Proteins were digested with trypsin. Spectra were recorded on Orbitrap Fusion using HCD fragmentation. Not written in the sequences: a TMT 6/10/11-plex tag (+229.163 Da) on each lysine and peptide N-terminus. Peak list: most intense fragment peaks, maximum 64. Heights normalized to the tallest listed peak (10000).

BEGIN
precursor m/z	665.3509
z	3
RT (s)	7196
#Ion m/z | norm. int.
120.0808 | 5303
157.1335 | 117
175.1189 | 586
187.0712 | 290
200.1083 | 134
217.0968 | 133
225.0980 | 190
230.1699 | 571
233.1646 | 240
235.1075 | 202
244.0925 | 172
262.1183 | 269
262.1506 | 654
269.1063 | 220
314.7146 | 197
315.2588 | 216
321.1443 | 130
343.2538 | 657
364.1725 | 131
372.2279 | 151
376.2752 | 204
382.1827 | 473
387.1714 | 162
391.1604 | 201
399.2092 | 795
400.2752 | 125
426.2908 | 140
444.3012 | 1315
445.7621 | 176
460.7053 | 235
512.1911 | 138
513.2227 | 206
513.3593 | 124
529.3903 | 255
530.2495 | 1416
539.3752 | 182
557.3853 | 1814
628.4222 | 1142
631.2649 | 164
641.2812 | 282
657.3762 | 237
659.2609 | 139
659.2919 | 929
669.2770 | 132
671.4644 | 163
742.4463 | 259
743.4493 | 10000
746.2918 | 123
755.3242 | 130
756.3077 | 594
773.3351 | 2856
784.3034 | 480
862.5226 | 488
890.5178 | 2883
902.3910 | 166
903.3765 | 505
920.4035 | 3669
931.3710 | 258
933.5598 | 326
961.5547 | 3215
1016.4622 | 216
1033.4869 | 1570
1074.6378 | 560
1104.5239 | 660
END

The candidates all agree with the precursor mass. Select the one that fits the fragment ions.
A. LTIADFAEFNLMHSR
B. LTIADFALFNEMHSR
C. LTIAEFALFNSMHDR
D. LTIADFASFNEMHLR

B
In terms of matched b and y ions, the counts are 14 for A, 20 for B, 5 for C and 10 for D.

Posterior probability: 99%
Peak annotations: 120.08 -> imm(F), 175.12 -> y1, 187.07 -> int. AD, 200.11 -> y3^2, 225.10 -> int. HS, 230.17 -> intact tag, 244.09 -> int. NE, 262.12 -> int. FN, 262.15 -> y2, 269.11 -> int. MH, 315.26 -> a1, 321.14 -> y5-H2O^2, 343.25 -> b1, 382.18 -> y3-NH3, 387.17 -> y6^2, 391.16 -> int. FNE, 399.21 -> y3, 426.29 -> b2-H2O, 444.30 -> b2, 460.71 -> y7^2, 512.19 -> int. NEMH, 513.22 -> y4-NH3, 529.39 -> a3, 530.25 -> y4, 539.38 -> b3-H2O, 557.39 -> b3, 628.42 -> b4, 641.28 -> y5-H2O, 659.29 -> y5, 743.45 -> b5, 755.32 -> y6-H2O, 756.31 -> y6-NH3, 773.34 -> y6, 862.52 -> a6, 890.52 -> b6, 902.39 -> y7-H2O, 903.38 -> y7-NH3, 920.40 -> y7, 933.56 -> a7, 961.55 -> b7, 1016.46 -> y8-NH3, 1033.49 -> y8, 1074.64 -> b8, 1104.52 -> y9